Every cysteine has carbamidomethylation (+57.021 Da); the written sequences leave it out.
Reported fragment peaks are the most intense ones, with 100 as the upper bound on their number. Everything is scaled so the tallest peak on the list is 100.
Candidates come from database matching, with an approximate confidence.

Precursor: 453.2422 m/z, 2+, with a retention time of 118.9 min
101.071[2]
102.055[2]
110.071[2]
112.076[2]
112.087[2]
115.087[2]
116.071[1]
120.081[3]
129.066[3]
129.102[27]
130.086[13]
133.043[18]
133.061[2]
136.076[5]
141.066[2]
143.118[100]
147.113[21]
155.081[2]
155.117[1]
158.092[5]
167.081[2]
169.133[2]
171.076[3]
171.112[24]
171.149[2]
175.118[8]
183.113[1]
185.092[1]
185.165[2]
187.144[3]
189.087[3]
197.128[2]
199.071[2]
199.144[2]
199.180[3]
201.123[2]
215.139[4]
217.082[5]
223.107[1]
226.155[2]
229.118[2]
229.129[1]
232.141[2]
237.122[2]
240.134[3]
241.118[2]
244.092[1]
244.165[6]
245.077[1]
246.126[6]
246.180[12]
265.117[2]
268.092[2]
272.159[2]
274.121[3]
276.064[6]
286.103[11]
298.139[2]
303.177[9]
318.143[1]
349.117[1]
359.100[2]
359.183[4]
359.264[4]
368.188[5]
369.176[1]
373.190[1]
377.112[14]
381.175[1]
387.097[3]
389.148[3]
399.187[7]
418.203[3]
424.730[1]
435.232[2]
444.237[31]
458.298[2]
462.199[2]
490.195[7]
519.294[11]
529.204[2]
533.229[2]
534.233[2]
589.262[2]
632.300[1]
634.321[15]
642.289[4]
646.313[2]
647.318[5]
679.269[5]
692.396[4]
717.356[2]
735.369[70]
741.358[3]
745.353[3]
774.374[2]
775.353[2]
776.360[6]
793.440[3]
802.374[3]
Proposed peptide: GLTDCIVK (confidence 99%)
Formula: C38H68N10O13S | Mass error: +1.2 ppm | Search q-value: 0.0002 | Source protein: ADP/ATP translocase (Bm6046, A0A0H5S8N9) | Protein's organism: Brugia malayi | Measured neutral mass: 904.470 Da | Order taken from the database: none
Peak identities:
| m/z | ion |
|---|---|
| 129.102 | y1-H2O |
| 130.086 | y1-NH3 |
| 133.043 | imm C(cam) |
| 143.118 | a2 |
| 147.113 | y1 |
| 171.112 | b2 |
| 187.144 | internal-LT-CO |
| 189.087 | internal-TD-CO |
| 197.128 | internal-LT-H2O |
| 199.071 | internal-TD-H2O |
| 215.139 | internal-LT |
| 217.082 | internal-TD |
| 244.165 | a3 |
| 246.126 | internal-CI-CO |
| 246.180 | y2 |
| 272.159 | b3 |
| 274.121 | internal-CI |
| 276.064 | internal-DC |
| 359.100 | internal-TDC-H2O |
| 359.183 | y6-H2O 2+ |
| 359.264 | y3 |
| 368.188 | y6 2+ |
| 369.176 | b4-H2O |
| 373.190 | internal-CIV |
| 377.112 | internal-TDC |
| 389.148 | internal-DCI |
| 424.730 | y7 2+ |
| 444.237 | p-H2O 2+ |
| 490.195 | internal-LTDC |
| 519.294 | y4 |
| 529.204 | b5-H2O |
| 634.321 | y5 |
| 642.289 | b6-H2O |
| 717.356 | y6-H2O |
| 735.369 | y6 |
| 741.358 | b7-H2O |
Probable second peptide in the scan: KEIDDGAR (2+), giving y1 175.118, y3 303.177, y4 418.203, y5 533.229, y6 646.313, y7 775.353

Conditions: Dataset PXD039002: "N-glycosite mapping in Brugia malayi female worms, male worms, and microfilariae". The sample analysed here came from Brugia malayi. Conditions of this sample: material: whole worms; time: adult male; treatment: PNGase F deglycosylation in 18O water; extract: total tryptic peptides (no enrichment). The digest was prepared with trypsin. Spectra were acquired on Q Exactive.